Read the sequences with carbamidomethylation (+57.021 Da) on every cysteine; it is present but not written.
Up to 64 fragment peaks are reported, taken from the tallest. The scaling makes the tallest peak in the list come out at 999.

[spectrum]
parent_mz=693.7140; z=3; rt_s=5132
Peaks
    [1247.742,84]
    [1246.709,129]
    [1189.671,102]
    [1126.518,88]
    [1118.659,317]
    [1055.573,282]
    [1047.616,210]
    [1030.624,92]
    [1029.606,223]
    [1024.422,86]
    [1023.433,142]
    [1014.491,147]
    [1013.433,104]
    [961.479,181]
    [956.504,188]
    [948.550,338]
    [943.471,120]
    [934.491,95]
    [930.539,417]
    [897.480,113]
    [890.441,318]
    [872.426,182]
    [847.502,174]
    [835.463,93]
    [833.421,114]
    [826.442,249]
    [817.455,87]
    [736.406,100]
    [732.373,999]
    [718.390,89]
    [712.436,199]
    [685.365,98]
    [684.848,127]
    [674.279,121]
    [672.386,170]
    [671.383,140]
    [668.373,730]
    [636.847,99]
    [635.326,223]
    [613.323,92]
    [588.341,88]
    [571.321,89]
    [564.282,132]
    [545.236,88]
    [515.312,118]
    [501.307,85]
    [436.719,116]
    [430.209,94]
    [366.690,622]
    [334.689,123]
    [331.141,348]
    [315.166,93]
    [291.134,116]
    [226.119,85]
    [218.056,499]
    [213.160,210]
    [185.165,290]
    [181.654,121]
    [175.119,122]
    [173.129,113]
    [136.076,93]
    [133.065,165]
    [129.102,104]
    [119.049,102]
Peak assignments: 175.119 is y1 +R; 564.282 is y4 +ELM[Oxidation]; 732.373 is y6 +PA; 366.690 is y6(2+); 833.421 is y7 +T; 890.441 is y8 +G; 961.479 is y9 +A; 213.160 is b2 +LV; 847.502 is b8; 948.550 is b9 +T; 1047.616 is b10 +V; 1118.659 is b11 +A; 1246.709 is b13 +AG; 571.321 is y5-CH4SO; 668.373 is y6-CH4SO; 334.689 is y6-CH4SO(2+); 826.442 is y8-CH4SO; 872.426 is y8-H2O; 436.719 is y8-H2O(2+); 897.480 is y9-CH4SO; 943.471 is y9-H2O; 930.539 is b9-H2O; 1029.606 is b10-H2O; 515.312 is b10-H2O(2+); 185.165 is a2; 672.386 is precursor-CH4SO(3+)
Ranking:
1. LVIIDHGVTVAAGTPAELM[Oxidation]R (99%)
Modified residues: oxidation on M19; Chemical formula: C91H155N25O28S; Theoretical neutral mass: 2078.1194 Da; Mass error: +0.4 ppm; Intensity explained: 57%; Backbone bonds with an ion: 10 of 19; Source protein: Probable unidentified antibiotic-transport ATP-binding protein ABC transporter (Rv1458c, O53149); Species: Mycobacterium tuberculosis

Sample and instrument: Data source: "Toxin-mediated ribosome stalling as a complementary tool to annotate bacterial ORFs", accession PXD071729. Organism of origin: Mycobacterium tuberculosis H37Rv. Enzyme used for proteolysis: trypsin. Instrument for these spectra: Orbitrap Eclipse.